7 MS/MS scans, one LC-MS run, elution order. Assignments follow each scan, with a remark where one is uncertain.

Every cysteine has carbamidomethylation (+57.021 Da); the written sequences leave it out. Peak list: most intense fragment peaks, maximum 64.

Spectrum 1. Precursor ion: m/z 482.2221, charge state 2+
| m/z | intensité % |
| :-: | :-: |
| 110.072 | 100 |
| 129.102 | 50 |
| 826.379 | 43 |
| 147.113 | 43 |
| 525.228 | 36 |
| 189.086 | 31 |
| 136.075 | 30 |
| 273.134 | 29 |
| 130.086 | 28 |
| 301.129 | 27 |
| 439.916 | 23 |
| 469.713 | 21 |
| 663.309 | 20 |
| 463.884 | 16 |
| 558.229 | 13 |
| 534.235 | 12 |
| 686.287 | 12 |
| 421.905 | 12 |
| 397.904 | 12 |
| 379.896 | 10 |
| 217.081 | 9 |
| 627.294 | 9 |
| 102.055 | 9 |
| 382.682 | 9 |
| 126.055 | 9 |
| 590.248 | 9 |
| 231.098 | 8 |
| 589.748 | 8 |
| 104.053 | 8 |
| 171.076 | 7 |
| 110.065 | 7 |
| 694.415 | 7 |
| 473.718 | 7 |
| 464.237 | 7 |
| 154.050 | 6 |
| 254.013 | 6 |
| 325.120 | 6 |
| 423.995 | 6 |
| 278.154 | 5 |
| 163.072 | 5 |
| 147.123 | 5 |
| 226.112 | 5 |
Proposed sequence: HYEQQMK
How sure: 98%
Peak labels: 102.055 imm. E | 104.053 imm. M | 110.072 imm. H | 129.102 y1-H2O | 130.086 y1-NH3 | 136.075 imm. Y | 147.113 y1 | 273.134 a2 | 278.154 y2 | 301.129 b2 | 558.229 b4 | 663.309 y5 | 686.287 b5 | 826.379 y6

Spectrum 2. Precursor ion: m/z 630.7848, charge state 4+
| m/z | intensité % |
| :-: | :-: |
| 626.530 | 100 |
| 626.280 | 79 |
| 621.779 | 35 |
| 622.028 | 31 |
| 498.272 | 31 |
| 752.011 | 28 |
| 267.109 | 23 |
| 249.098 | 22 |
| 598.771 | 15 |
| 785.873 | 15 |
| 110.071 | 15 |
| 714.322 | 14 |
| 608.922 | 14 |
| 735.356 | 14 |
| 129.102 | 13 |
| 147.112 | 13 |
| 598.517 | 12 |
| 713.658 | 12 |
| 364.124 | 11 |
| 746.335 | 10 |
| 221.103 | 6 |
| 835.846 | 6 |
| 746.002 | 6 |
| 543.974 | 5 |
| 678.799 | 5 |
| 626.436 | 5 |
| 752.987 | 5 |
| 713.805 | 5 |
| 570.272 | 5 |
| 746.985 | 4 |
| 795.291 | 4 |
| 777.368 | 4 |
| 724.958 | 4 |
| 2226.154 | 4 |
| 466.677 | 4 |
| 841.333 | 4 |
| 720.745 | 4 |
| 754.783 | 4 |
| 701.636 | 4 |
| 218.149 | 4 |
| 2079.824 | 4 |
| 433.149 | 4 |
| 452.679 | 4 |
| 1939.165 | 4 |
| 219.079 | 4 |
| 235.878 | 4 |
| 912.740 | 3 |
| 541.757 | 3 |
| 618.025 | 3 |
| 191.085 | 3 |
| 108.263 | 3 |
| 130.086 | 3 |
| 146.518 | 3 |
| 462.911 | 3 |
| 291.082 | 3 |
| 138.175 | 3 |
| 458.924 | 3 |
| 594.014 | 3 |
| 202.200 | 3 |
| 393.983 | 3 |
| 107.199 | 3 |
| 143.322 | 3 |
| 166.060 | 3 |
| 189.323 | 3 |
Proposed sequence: EHDSAEGSHTSGQSN(deam)GRDHQALAK
How sure: 85%
Peak labels: 110.071 imm. H | 129.102 y1-H2O | 130.086 y1-NH3 | 147.112 y1 | 218.149 y2 | 249.098 b2-H2O | 267.109 b2 | 364.124 b3-H2O | 466.677 b9-H2O^2 | 498.272 y9^2 | 598.517 y23^4 | 598.771 y23^4+i | 626.280 parent-H2O^4 | 626.530 parent-NH3^4 | 713.658 y21^3 | 735.356 y14^2 | 752.011 y22^3 | 754.783 b15-NH3^2 | 777.368 y15-NH3^2 | 785.873 y15^2 | 795.291 b8-H2O

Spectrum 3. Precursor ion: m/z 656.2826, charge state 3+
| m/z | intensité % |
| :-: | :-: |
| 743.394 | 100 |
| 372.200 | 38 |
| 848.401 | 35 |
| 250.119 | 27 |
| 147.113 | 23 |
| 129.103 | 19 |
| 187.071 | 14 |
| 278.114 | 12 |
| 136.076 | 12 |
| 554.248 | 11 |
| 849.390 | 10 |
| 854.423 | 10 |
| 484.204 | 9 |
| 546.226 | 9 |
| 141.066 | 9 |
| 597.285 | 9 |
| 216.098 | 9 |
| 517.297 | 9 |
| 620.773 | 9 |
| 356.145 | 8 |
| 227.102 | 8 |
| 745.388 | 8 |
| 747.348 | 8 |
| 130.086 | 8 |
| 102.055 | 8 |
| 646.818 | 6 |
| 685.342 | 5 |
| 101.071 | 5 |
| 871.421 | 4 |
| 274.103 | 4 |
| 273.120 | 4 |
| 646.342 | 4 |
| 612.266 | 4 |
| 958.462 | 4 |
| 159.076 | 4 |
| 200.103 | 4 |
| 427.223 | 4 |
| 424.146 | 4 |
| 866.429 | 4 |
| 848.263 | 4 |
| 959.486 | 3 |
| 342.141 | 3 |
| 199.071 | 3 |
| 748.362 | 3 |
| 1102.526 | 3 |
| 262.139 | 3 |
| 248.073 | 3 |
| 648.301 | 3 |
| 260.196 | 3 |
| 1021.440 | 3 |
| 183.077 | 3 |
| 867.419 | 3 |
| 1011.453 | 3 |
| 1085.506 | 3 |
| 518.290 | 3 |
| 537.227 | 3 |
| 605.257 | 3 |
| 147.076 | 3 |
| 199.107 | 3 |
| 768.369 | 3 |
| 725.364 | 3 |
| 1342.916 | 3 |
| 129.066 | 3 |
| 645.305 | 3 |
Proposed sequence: ADSCTNSEGSSQPEEQLK
How sure: 90%
Peak labels: 101.071 imm. Q | 102.055 imm. E | 129.103 y1-H2O | 130.086 y1-NH3 | 147.113 y1 | 159.076 a2 | 187.071 b2 | 199.107 int(PE-CO) | 216.098 int(TN) | 227.102 int(PE) | 260.196 y2 | 274.103 b3 | 356.145 int(PEE) | 372.200 y6^2 | 427.223 y7-H2O^2 | 484.204 int(QPEE) | 517.297 y4 | 597.285 int(PEEQL) | 646.342 y5 | 743.394 y6 | 848.263 b8-NH3 | 854.423 y7-NH3 | 1085.506 y10-NH3 | 1102.526 y10

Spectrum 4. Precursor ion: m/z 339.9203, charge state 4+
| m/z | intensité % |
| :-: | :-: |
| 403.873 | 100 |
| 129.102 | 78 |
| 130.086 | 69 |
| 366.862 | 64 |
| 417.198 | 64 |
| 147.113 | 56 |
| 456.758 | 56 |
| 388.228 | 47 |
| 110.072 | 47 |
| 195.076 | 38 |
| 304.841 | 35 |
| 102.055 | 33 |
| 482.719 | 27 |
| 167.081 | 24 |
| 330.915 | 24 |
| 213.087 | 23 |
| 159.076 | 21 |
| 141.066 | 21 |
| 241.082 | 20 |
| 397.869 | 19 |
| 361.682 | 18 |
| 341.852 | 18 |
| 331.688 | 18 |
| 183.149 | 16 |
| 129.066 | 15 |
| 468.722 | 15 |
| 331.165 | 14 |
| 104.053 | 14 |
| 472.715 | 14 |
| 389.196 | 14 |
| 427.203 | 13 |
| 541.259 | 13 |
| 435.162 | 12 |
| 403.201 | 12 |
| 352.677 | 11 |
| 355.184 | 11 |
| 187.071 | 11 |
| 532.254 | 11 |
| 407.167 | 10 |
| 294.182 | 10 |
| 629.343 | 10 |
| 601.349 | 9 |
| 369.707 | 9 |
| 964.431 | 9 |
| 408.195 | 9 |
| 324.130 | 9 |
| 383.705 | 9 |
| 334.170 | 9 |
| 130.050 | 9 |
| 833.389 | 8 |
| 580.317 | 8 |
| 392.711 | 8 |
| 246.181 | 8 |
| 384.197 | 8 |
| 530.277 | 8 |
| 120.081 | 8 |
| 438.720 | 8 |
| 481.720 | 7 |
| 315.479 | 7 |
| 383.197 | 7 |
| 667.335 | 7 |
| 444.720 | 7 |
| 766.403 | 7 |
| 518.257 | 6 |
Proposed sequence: EEGEHIREMVK
How sure: 99%
Peak labels: 102.055 a1 | 104.053 imm. M | 110.072 imm. H | 129.102 y1-H2O | 130.086 y1-NH3 | 147.113 y1 | 159.076 int(EG-CO) | 187.071 int(EG) | 241.082 b2-H2O | 246.181 y2 | 304.841 y7^3 | 324.130 int(GEH) | 331.688 y5^2 | 366.862 y9^3 | 388.228 y6^2 | 417.198 b7-H2O^2 | 456.758 y7^2 | 481.720 b8-H2O^2 | 530.277 int(IREM) | 833.389 b7-H2O

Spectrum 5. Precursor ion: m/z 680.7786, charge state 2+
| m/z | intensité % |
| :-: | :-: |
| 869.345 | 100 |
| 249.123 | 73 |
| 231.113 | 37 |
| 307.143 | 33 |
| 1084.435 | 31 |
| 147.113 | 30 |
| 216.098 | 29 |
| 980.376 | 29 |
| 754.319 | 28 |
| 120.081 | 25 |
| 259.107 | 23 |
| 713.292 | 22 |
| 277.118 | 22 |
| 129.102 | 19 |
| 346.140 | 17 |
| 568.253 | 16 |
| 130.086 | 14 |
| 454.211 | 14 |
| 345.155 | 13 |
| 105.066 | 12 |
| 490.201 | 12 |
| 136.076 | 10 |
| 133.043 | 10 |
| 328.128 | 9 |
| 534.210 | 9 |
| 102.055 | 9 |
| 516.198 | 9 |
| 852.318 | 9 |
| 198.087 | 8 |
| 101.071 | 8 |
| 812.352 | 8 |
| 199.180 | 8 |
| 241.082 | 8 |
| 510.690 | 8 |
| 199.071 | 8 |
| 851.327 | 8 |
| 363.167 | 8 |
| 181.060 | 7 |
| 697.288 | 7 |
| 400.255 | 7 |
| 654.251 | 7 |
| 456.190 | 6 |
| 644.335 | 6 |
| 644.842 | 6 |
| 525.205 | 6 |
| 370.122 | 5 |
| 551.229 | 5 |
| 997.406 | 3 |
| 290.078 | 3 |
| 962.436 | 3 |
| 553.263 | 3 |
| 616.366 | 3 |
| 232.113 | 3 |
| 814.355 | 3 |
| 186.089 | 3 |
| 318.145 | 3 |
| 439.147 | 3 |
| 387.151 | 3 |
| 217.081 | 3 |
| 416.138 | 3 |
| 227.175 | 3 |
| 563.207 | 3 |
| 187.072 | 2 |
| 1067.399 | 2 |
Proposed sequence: EFSQN(deam)GENFCK
How sure: 99%
Peak labels: 101.071 imm. Q | 102.055 a1 | 120.081 imm. F | 129.102 y1-H2O | 130.086 y1-NH3 | 133.043 imm. C(cam) | 147.113 y1 | 187.072 int(GE) | 198.087 int(SQ-H2O) | 216.098 int(SQ) | 249.123 a2 | 259.107 b2-H2O | 277.118 b2 | 307.143 y2 | 345.155 int(FSQ-H2O) | 346.140 b3-H2O | 363.167 int(FSQ) | 416.138 int(N(deam)GEN) | 454.211 y3 | 490.201 y8-H2O^2 | 534.210 y9-NH3^2 | 551.229 y4-NH3 | 568.253 y4 | 754.319 y6 | 851.327 y7-H2O | 852.318 y7-NH3 | 869.345 y7 | 980.376 y8-NH3 | 997.406 y8 | 1067.399 y9-NH3 | 1084.435 y9

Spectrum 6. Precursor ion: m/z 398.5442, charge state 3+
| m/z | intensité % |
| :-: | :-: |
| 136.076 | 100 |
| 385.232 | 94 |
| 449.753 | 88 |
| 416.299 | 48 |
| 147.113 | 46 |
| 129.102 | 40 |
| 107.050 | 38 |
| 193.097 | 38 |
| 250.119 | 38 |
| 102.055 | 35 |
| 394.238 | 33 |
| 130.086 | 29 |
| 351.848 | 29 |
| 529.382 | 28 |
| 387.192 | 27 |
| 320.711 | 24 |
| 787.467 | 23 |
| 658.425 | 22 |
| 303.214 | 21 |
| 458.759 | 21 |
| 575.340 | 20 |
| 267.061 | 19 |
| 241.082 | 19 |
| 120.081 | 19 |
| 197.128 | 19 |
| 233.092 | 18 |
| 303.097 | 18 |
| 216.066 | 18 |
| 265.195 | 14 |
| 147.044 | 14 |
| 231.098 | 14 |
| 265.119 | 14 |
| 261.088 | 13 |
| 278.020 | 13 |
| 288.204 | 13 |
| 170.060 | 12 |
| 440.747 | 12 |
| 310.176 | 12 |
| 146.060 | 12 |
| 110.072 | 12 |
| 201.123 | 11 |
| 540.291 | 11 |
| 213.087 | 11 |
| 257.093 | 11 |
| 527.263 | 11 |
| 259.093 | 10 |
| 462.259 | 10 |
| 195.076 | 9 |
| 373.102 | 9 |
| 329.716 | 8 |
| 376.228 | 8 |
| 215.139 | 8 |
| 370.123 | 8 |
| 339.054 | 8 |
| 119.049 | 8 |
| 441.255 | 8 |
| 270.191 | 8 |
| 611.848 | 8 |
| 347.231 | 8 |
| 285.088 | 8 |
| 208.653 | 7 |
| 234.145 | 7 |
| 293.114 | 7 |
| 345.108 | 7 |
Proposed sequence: NYEEEILRK
How sure: 99%
Peak labels: 102.055 imm. E | 129.102 y1-H2O | 130.086 y1-NH3 | 136.076 imm. Y | 147.113 y1 | 208.653 y3^2 | 231.098 int(EE-CO) | 241.082 int(EE-H2O) | 250.119 a2 | 259.093 int(EE) | 261.088 b2-NH3 | 265.119 int(YE-CO) | 265.195 y4^2 | 270.191 int(LR) | 293.114 int(YE) | 303.214 y2 | 320.711 y5-H2O^2 | 329.716 y5^2 | 385.232 y6-H2O^2 | 394.238 y6^2 | 416.299 y3 | 449.753 y7-H2O^2 | 458.759 y7^2 | 529.382 y4 | 540.291 y8^2 | 658.425 y5 | 787.467 y6

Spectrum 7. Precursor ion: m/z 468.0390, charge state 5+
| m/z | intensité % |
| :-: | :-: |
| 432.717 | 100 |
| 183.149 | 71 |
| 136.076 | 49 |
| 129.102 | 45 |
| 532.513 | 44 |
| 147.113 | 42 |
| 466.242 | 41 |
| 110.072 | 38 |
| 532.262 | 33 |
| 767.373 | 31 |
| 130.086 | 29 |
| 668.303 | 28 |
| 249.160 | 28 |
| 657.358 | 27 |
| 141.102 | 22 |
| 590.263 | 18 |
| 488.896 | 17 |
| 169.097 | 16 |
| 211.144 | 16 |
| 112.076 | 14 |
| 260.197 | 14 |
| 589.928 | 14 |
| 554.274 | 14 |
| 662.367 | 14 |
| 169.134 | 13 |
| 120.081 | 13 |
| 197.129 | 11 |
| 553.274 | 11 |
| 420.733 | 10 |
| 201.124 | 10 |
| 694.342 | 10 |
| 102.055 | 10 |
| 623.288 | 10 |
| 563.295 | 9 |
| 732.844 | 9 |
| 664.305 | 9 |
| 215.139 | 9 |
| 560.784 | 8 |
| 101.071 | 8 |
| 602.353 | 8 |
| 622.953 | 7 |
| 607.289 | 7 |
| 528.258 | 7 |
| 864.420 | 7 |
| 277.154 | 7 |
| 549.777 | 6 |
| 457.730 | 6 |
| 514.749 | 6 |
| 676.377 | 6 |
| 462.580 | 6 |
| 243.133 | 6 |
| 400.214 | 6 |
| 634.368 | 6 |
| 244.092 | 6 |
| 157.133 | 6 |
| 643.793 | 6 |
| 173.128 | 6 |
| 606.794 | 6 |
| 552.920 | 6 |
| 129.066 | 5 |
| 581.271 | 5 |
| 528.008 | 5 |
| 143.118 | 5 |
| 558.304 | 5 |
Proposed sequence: PIPRPDPVHNN(deam)EETHDQVLK
How sure: 60%
Also possible: PIPRPDPVHN(deam)NEETHDQVLK [40%]
The doubt is over which residue is modified.
Peak labels, taking the likeliest candidate: 101.071 imm. Q | 102.055 imm. E | 110.072 imm. H | 129.102 y1-H2O | 130.086 y1-NH3 | 147.113 y1 | 183.149 a2 | 211.144 b2 | 260.197 y2 | 420.733 y7^2 | 466.242 int(PRPD) | 488.896 y12^3 | 549.777 y9^2 | 554.274 y14^3 | 563.295 int(PRPDP) | 602.353 y5 | 607.289 y10^2 | 662.367 int(PRPDPV) | 664.305 y11^2 | 676.377 b6 | 732.844 y12^2

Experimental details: The biological source of the sample is Homo sapiens. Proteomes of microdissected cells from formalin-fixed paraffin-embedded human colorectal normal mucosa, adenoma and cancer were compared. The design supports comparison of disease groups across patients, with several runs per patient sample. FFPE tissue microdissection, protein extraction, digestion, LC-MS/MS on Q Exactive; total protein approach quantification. Sample conditions: material: colorectal tissue, microdissected cells (FFPE); clinical group: adenoma. Protease for the digest: trypsin. The technique used to fragment the peptides was HCD.